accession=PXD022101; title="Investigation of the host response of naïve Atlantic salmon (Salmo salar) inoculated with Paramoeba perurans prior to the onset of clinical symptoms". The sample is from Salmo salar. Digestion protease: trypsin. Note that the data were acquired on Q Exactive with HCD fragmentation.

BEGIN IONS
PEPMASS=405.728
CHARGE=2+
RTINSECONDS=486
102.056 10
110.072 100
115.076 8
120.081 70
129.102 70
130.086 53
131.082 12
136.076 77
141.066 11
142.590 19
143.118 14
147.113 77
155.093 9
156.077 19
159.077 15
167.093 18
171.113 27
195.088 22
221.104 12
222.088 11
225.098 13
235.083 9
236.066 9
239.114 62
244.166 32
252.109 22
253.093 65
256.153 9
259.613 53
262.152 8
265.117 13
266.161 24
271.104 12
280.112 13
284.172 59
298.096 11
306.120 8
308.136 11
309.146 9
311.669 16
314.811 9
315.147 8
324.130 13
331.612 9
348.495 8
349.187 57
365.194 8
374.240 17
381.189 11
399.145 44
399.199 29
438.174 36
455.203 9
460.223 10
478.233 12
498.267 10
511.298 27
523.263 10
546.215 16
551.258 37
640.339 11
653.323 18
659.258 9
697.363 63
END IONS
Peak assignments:
147.113 y1
374.240 y3
511.298 y4
256.153 y4^2
640.339 y5
697.363 y6
349.187 y6^2
171.113 b2
551.258 b5
129.102 y1-H2O
130.086 y1-NH3
311.669 y5-H2O^2
143.118 a2
523.263 a5
306.120 int. GEH-H2O
324.130 int. GEH
365.194 int. HNI
438.174 int. GEHN
102.056 imm E
110.072 imm H
Suggested sequence: LGEHNIK
P(correct): 0.99
Also possible: -
Modified residues: none
Chemical formula: C35H59N11O11
Monoisotopic mass: 809.4396 Da
Intensity explained: 42%
Neutral mass: 809.441 Da
Residues the ladder does not order: none